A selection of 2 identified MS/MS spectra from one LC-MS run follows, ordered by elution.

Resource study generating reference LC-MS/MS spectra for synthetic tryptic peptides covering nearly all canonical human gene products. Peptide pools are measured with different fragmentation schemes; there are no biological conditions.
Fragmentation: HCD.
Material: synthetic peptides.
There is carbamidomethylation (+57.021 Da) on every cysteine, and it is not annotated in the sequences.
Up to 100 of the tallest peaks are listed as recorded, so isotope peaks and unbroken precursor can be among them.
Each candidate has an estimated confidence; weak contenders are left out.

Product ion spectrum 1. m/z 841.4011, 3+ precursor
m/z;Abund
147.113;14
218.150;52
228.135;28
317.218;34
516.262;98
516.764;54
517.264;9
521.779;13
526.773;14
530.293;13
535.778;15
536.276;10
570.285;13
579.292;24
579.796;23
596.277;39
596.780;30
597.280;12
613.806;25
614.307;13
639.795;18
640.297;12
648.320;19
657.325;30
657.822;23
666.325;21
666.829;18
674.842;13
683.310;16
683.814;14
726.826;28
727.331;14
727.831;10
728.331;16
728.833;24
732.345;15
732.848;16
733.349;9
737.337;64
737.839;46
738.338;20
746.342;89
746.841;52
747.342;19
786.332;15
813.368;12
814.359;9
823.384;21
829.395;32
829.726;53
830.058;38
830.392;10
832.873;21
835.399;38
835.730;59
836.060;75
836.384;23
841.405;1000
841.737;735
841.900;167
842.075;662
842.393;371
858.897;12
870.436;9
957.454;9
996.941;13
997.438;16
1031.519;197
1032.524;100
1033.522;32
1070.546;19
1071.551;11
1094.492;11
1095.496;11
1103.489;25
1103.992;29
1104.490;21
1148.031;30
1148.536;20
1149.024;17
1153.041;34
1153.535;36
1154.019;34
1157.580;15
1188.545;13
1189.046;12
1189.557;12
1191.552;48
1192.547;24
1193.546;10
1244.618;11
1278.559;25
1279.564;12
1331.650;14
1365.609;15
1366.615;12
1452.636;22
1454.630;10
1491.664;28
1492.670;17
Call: VQSKSPQDSLSSSCPQCDTIVAK (0.99)
Modified residues: only the fixed ones
Formula: C102H172N30O40S2
Calculated mass: 2521.1789 Da
Cleavages seen: 13 of 22
Marked peaks: 147.11 (y1), 218.15 (y2), 317.22 (y3), 1031.52 (y9), 516.26 (y9^2), 1191.55 (y10), 596.28 (y10^2), 639.80 (y11^2), 1365.61 (y12), 683.31 (y12^2), 1452.64 (y13), 726.83 (y13^2), 996.94 (y18^2), 1148.03 (y21^2), 228.14 (b2), 530.29 (b5), 870.44 (b8), 957.45 (b9), 1070.55 (b10), 535.78 (b10^2), 1157.58 (b11), 579.29 (b11^2), 1244.62 (b12), 1331.65 (b13), 666.33 (b13^2), 1491.66 (b14), 746.34 (b14^2), 858.90 (b16^2), 1103.49 (b20^2), 1188.55 (b22^2), 526.77 (b10-H2O^2), 570.29 (b11-H2O^2), 613.81 (b12-H2O^2), 657.33 (b13-H2O^2), 737.34 (b14-H2O^2), 1094.49 (b20-H2O^2), 835.40 (parent-H2O^3), 841.41 (parent^3), 516.76 (y9^2 isotope), 517.26 (y9^2 2nd isotope), 536.28 (b10^2 isotope), 579.80 (b11^2 isotope), 596.78 (y10^2 isotope), 597.28 (y10^2 2nd isotope), 614.31 (b12-H2O^2 isotope), 640.30 (y11^2 isotope), 657.82 (b13-H2O^2 isotope), 666.83 (b13^2 isotope), 683.81 (y12^2 isotope), 727.33 (y13^2 isotope), 727.83 (y13^2 2nd isotope), 728.33 (y13^2 3rd isotope), 737.84 (b14-H2O^2 isotope), 738.34 (b14-H2O^2 2nd isotope), 746.84 (b14^2 isotope), 747.34 (b14^2 2nd isotope), 835.73 (parent-H2O^3 isotope), 836.06 (parent-H2O^3 2nd isotope), 841.74 (parent^3 isotope), 842.08 (parent^3 2nd isotope), 997.44 (y18^2 isotope), 1032.52 (y9 isotope), 1033.52 (y9 2nd isotope), 1071.55 (b10 isotope), 1103.99 (b20^2 isotope), 1104.49 (b20^2 2nd isotope), 1148.54 (y21^2 isotope), 1189.05 (b22^2 isotope), 1189.56 (b22^2 2nd isotope), 1192.55 (y10 isotope), 1193.55 (y10 2nd isotope), 1366.62 (y12 isotope), 1492.67 (b14 isotope)

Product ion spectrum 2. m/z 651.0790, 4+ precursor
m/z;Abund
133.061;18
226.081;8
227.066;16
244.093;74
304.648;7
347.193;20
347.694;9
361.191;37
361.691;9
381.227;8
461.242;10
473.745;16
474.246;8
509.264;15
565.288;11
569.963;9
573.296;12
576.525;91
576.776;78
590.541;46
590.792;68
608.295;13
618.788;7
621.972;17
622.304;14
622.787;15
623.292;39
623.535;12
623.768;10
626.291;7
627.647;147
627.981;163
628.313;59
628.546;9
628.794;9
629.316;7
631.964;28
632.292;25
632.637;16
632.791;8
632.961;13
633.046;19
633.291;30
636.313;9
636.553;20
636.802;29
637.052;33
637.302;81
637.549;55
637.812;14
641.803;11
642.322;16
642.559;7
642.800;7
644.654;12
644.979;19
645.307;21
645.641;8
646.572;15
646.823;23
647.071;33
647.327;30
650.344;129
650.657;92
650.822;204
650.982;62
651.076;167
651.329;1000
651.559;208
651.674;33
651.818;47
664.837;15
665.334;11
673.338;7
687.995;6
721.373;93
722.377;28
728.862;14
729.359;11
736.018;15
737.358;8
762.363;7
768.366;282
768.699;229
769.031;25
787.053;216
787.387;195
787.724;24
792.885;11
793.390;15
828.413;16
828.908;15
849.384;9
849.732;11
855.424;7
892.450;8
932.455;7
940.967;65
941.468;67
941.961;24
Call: RHQEGIPQAQQAETGNSFQLPHK (0.99)
Modified residues: none
Formula: C111H173N37O36
Calculated mass: 2600.2844 Da
Cleavages seen: 9 of 22
Marked peaks: 381.23 (y3), 664.84 (y12^2), 728.86 (y13^2), 792.89 (y14^2), 828.41 (y15^2), 892.45 (y16^2), 940.97 (y17^2), 627.65 (y17^3), 608.30 (b5), 304.65 (b5^2), 721.37 (b6), 361.19 (b6^2), 473.75 (b8^2), 509.26 (b9^2), 573.30 (b10^2), 737.36 (b13^2), 932.46 (y17-NH3^2), 646.57 (parent-H2O^4), 646.82 (parent-NH3^4), 651.08 (parent^4), 361.69 (b6^2 isotope), 474.25 (b8^2 isotope), 627.98 (y17^3 isotope), 628.31 (y17^3 2nd isotope), 647.07 (parent-NH3^4 isotope), 647.33 (parent-NH3^4 2nd isotope), 665.33 (y12^2 isotope), 722.38 (b6 isotope), 729.36 (y13^2 isotope), 793.39 (y14^2 isotope), 828.91 (y15^2 isotope), 941.47 (y17^2 isotope), 941.96 (y17^2 2nd isotope)